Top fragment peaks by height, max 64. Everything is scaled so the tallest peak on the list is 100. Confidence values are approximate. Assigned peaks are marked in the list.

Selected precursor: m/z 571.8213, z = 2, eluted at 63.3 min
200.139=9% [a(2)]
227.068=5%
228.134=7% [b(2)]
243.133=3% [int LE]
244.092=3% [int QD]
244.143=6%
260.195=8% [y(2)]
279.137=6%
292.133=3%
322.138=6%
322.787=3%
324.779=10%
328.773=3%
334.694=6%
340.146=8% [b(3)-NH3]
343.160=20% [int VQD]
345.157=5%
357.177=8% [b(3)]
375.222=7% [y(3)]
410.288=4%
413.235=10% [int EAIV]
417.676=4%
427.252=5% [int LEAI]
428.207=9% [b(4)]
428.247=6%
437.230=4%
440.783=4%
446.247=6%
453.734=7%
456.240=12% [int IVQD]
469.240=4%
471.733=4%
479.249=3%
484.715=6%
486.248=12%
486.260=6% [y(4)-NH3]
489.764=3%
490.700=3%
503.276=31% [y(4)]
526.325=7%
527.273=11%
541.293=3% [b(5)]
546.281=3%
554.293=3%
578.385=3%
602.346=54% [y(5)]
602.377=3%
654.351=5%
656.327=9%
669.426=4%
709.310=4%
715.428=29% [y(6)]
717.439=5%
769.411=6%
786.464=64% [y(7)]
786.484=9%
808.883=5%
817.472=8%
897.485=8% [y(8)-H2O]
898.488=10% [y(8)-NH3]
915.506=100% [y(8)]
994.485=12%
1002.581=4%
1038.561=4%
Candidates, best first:
* NLEAIVQDIK, probability 99%
Formula: C50H87N13O17 | Calculated monoisotopic mass: 1141.6343 Da | Precursor mass error: -5.5 ppm | Matched intensity: 64% | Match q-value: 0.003 | Protein match: Malic enzyme (ME1, B8Y898) | Residues: 363-372 | Species: Bos taurus | Precursor neutral mass: 1141.628 Da

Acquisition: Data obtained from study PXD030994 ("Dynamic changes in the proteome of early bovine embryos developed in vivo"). The sample was sourced from Bos taurus. Sample details: strain: Holstein (donor dams); material: pooled embryos; setting: developed in vivo; time: blastocyst. Protein cleavage by trypsin. Spectra from timsTOF Pro.